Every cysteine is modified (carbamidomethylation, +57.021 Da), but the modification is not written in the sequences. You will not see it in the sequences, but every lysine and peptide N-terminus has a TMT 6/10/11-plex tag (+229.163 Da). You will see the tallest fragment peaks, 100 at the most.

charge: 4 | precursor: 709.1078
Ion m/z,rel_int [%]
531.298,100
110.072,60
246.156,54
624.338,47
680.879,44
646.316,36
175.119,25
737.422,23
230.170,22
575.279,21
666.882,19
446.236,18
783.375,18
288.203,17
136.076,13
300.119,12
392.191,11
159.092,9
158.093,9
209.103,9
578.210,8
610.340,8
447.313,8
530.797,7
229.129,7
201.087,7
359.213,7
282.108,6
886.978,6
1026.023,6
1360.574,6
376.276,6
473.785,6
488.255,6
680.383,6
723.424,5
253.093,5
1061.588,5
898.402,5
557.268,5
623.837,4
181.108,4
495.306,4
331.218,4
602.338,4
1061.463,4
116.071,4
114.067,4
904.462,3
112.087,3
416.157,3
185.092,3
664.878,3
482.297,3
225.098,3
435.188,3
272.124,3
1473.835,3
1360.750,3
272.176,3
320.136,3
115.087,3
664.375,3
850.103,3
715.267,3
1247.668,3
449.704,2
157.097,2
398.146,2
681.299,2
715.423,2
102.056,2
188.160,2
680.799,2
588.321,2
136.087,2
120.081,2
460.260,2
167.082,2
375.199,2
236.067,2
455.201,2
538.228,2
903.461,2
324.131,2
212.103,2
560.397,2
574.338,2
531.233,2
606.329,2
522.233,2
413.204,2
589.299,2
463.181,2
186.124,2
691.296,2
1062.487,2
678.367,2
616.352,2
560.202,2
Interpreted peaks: 175.12: y1 +R, 246.16: y2 +A, 375.20: y3 +E, 446.24: y4 +A, 575.28: y5 +E, 646.32: y6 +A, 783.38: y7 +H, 392.19: y7++, 898.40: y8 +D, 449.70: y8++, 1061.46: y9 +Y, 531.23: y9++, 1360.57: y12 +PSD, 680.80: y12++, 359.21: b1 +E, 488.26: b2 +E, 589.30: b3 +T, 473.79: b4++ +K, 1061.59: b5 +D, 531.30: b5++, 1247.67: b6 +W, 624.34: b6++, 1360.75: b7 +I, 680.88: b7++, 1473.84: b8 +L, 737.42: b8++, 886.98: b11++ +PSD, 1026.02: b13++ +YD, 158.09: y1-NH3, 229.13: y2-NH3, 557.27: y5-H2O, 522.23: y9-H2O++, 331.22: a1, 460.26: a2, 157.10: PS-CO internal, 167.08: PS-H2O internal, 181.11: HA-CO internal, 185.09: PS internal, 201.09: AE internal, 209.10: HA internal, 225.10: DH-CO internal, 253.09: DH internal, 272.12: AEA internal, 282.11: PSD-H2O internal, 300.12: PSD internal, 324.13: DHA internal, 413.20: LPSD internal, 416.16: YDH internal, 463.18: PSDY internal, 574.34: TKD internal, 578.21: PSDYD internal, 715.27: PSDYDH internal, 102.06: imm. E, 110.07: imm. H, 112.09: imm. R-NH3, 136.08: imm. Y, 159.09: imm. W, 230.17: whole tag, 681.30: y12++ isotope
Peptide matches:
- EETKDWILPSDYDHAEAEAR - 99%
Matched intensity: 81% | Bonds covered: 17 of 19 | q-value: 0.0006 | Neutral mass: 2832.402 Da | Order not shown by the fragments: P9-D11

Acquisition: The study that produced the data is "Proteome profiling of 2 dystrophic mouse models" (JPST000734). Derived from Mus musculus. The sample: strain: C57BL/6 background; material: tibialis anterior muscle; health: mixed: healthy and Duchenne muscular dystrophy models; multiplexed genotypes: wild type, mdx, mdx52 (3 mice each); fraction: IEF fraction 24. Protease: trypsin. How were the spectra acquired? On Q Exactive, using HCD.